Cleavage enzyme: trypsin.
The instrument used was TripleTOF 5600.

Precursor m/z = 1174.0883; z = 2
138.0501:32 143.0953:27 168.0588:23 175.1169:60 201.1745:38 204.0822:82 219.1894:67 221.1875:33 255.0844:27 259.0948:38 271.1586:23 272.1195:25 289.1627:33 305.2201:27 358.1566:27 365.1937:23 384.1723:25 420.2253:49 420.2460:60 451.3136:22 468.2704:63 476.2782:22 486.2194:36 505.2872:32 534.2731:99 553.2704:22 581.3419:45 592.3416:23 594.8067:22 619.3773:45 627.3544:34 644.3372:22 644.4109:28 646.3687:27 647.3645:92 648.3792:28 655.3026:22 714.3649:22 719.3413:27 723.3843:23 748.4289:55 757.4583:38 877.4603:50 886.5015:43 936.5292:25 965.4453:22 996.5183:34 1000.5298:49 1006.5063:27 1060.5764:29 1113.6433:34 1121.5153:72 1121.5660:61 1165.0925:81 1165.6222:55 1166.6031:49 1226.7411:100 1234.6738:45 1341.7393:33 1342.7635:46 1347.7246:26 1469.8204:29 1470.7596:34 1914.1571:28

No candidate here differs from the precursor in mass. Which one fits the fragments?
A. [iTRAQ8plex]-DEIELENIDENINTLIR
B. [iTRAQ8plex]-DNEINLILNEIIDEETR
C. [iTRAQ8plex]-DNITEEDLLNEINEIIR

Choice C, [iTRAQ8plex]-DNITEEDLLNEINEIIR. Matched ions (b and y): 2 for A, 3 for B and 14 for C.

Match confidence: almost certain, 99%
Peak identities:
  175.1169 y(1)
  420.2460 b(1)
  486.2194 internal-EINE
  534.2731 b(2)
  619.3773 a(3)
  627.3544 y(5)-17
  647.3645 b(3)
  748.4289 b(4)
  757.4583 y(6)
  877.4603 b(5)
  886.5015 y(7)
  1000.5298 y(8)
  1006.5063 b(6)
  1113.6433 y(9)
  1121.5153 b(7)
  1165.0925 precursor-18(2+)
  1165.6222 precursor-17(2+)
  1341.7393 y(11)
  1470.7596 y(12)